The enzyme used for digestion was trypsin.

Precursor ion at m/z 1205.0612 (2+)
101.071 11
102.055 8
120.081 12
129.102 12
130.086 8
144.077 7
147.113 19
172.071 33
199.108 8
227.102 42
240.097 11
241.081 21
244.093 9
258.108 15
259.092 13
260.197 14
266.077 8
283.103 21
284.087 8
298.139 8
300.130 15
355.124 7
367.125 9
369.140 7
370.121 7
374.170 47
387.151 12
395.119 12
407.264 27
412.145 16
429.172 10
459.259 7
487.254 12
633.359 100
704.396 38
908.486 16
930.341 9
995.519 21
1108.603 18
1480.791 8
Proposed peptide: (+43.01)-QQEEENEGSNILSGFAPEFLK [good]
PTMs: carbamylation on the N-terminus
Error: -2.2 ppm
Share of listed intensity explained: 90%
Cleavages seen: 12 of 20
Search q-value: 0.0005
Measured neutral mass: 2408.108 Da
Order taken from the database: E4-E7, G8-I11, G14-F15, P17-E18
Annotation: {"147.113": "y1", "260.197": "y2", "407.264": "y3", "633.359": "y5", "704.396": "y6", "908.486": "y8", "995.519": "y9", "1108.603": "y10", "172.071": "b1", "300.130": "b2", "429.172": "b3", "930.341": "b7", "129.102": "y1-18", "130.086": "y1-17", "283.103": "b2-17", "412.145": "b3-17", "144.077": "a1", "199.108": "PE-28 internal", "227.102": "PE internal", "240.097": "QE-18 internal", "241.081": "EE-18 internal", "244.093": "EN internal", "258.108": "QE internal", "259.092": "EE internal", "298.139": "APE internal", "369.140": "QEE-18 internal", "374.170": "PEF internal", "387.151": "QEE internal", "487.254": "PEFL internal", "101.071": "imm Q", "102.055": "imm E", "120.081": "imm F"}